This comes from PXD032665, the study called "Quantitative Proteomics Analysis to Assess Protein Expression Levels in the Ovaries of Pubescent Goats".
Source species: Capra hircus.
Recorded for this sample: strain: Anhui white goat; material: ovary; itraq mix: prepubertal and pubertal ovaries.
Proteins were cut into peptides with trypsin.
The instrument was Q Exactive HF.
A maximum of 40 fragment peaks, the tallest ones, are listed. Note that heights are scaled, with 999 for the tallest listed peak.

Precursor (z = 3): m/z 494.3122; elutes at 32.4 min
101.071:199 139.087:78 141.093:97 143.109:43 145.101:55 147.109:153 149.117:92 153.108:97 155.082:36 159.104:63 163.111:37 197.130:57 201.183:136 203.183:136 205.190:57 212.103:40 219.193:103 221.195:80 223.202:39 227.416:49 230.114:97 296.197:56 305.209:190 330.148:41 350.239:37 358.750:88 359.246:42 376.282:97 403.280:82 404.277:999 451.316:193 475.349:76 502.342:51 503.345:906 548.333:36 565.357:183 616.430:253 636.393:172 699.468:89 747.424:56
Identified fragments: y1 +K[iTRAQ8plex] = 451.32 | y2 +N = 565.36 | y3 +A = 636.39 | b1 +[iTRAQ8plex]-V = 404.28 | b2 +V = 503.35 | b3 +L = 616.43 | y2-NH3 = 548.33 | y4-NH3 = 747.42 | b4-H2O = 699.47 | a1 = 376.28 | a2 = 475.35 | internal TQ-H2O = 212.10 | internal TQ = 230.11 | Imm-Q = 101.07 | intact tag = 305.21
Rank 1: [iTRAQ8plex]-VVLTQANK[iTRAQ8plex], 0.99
Modified residues: an iTRAQ 8-plex tag on the N-terminus and an iTRAQ 8-plex tag on K8
Chemical formula: C52[13C]14H117N17[15N]2O18
Mass error: -5.8 ppm
Intensity explained: 67%
Bond coverage: 6 of 7
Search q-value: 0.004
Neutral mass: 1479.915 Da